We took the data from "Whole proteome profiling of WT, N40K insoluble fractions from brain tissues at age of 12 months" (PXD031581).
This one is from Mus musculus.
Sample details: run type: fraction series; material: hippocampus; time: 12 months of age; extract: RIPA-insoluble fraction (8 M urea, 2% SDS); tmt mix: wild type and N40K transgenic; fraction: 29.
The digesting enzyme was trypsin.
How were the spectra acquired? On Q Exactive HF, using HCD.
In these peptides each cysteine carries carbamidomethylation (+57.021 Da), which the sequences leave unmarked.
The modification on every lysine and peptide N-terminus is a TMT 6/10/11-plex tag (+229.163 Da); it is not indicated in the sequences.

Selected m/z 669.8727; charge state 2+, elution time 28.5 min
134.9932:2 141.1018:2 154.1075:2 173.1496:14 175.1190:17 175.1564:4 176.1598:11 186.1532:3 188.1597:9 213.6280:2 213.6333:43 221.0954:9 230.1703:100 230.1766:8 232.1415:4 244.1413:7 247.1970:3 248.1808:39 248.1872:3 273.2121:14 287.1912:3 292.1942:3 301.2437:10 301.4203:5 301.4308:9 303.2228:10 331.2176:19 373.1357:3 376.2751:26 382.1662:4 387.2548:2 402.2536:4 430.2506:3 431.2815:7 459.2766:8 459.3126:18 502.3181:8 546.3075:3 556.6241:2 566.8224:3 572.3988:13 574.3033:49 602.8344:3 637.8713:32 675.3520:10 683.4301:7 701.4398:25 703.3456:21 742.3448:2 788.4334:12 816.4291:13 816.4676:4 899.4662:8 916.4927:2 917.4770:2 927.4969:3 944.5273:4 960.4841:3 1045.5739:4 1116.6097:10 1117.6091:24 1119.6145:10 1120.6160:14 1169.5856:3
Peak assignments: 376.2751 y1; 331.2176 b1; 459.2766 b2; 574.3033 b3; 703.3456 b4; 816.4291 b5; 459.3126 y2-CH4SO; 572.3988 y3-CH4SO; 701.4398 y4-CH4SO; 816.4676 y5-CH4SO; 944.5273 y6-CH4SO; 899.4662 b6-CH4SO; 303.2228 a1; 431.2815 a2; 546.3075 a3; 675.3520 a4; 788.4334 a5; 637.8713 p-CH4SO++; 373.1357 internal QDE; 230.1703 intact tag
Ranking: {"TQDELM[Oxidation]K": "98%"}
Mods: oxidation on M6
Elemental formula: C51[13C]8H101N11[15N]2O19S
Monoisotopic mass: 1337.7266 Da
Mass error: +3.1 ppm
Matched intensity: 53%
Bond coverage: 6 of 6
Source protein: Band 4.1-like protein 3 (Epb41l3, Q9WV92)
Protein positions: 563-569
Organism: Mus musculus
Stretches of unproven order: none